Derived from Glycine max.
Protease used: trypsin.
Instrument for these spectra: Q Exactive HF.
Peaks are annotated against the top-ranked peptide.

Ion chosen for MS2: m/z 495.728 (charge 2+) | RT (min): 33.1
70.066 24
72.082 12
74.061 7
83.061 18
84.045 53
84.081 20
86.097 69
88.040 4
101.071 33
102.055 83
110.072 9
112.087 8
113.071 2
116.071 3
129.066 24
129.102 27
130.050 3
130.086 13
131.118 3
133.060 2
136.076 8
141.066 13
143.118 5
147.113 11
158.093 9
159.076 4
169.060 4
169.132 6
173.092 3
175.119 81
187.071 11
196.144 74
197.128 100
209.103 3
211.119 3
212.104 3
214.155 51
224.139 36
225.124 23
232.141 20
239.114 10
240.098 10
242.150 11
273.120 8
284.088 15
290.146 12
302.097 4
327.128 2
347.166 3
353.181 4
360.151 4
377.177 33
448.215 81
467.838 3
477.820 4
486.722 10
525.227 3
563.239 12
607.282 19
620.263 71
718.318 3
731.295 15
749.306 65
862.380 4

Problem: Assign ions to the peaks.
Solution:
* 175.119 = y1
* 290.146 = y2
* 377.177 = y3
* 448.215 = y4
* 563.239 = y5
* 620.263 = y6
* 749.306 = y7
* 242.150 = b2
* 158.093 = y1-NH3
* 273.120 = y2-NH3
* 360.151 = y3-NH3
* 731.295 = y7-H2O
* 224.139 = b2-H2O
* 225.124 = b2-NH3
* 353.181 = b3-H2O
* 525.227 = b5-H2O
* 101.071 = a1
* 214.155 = a2
* 486.722 = p-H2O²⁺
* 141.066 = int. AS-H2O
* 159.076 = int. AS
* 169.060 = int. EG-H2O
* 187.071 = int. EG
* 284.088 = int. EGD-H2O
* 302.097 = int. EGD
* 84.045 = E-H2O immonium
* 86.097 = L/I immonium
* 88.040 = D immonium
* 102.055 = E immonium
* 112.087 = R-NH3 immonium

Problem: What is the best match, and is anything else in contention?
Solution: QLEGDASDR
Match confidence: very high

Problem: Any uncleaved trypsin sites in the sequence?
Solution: No site was missed.